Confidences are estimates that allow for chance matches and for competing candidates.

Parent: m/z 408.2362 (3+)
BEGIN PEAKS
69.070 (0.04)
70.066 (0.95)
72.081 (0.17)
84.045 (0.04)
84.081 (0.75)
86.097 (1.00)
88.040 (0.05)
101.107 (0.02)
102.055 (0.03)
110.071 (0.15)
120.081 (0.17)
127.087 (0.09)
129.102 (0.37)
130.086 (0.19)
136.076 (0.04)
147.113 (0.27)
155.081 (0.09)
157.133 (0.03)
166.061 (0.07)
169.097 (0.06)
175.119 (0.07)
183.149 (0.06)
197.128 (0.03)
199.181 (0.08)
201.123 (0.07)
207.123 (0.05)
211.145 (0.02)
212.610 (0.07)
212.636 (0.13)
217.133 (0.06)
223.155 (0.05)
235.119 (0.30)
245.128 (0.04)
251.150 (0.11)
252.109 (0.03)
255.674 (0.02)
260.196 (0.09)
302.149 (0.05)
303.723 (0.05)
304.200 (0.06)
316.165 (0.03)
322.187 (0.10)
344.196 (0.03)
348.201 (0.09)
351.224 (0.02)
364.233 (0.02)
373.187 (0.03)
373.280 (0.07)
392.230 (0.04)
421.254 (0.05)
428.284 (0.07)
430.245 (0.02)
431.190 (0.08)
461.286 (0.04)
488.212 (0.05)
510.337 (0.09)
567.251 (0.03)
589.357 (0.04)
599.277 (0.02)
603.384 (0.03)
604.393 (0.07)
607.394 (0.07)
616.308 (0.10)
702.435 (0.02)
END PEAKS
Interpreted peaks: y1 (147.113), y2 (260.196), y3 (373.280), y4 (510.337), y4(2+) (255.674), y5 (607.394), y5(2+) (304.200), b4 (430.245), b6 (616.308), y1-18 (129.102), y1-17 (130.086), b2-17 (169.097), b6-17 (599.277), a1 (101.107), int GP-28 (127.087), int GP (155.081), int PH-28 (207.123), int PF-28 (217.133), int HL-28 (223.155), int PH (235.119), int PF (245.128), int HL (251.150), int GPF (302.149), int PFA (316.165), int PHL (348.201), int HLL (364.233), int GPFA (373.187), int PFAD (431.190), int PHLL (461.286), P immonium (70.066), K-17 immonium (84.081), L/I immonium (86.097), D immonium (88.040), H immonium (110.071), F immonium (120.081)
Top hit: KGPFADPHLLK [0.99]
Molecular formula: C58H91N15O14; Precursor error: -0.2 ppm; Matched intensity: 78%; Neutral mass: 1221.687 Da

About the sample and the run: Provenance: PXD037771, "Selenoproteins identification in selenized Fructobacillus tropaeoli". Source organism: Fructobacillus tropaeoli. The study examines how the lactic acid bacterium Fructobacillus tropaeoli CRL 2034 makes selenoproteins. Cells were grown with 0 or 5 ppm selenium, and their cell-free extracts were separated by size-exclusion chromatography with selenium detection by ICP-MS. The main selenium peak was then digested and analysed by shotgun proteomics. Recorded for this sample: strain: CRL 2034; material: cell-free extract; medium: MRSf; time: 24 h growth; extract: size-exclusion chromatography selenium peak fraction, trypsin digest. Digestion protease: trypsin. Mass spectrometer: Q Exactive HF. Fragmentation method: HCD.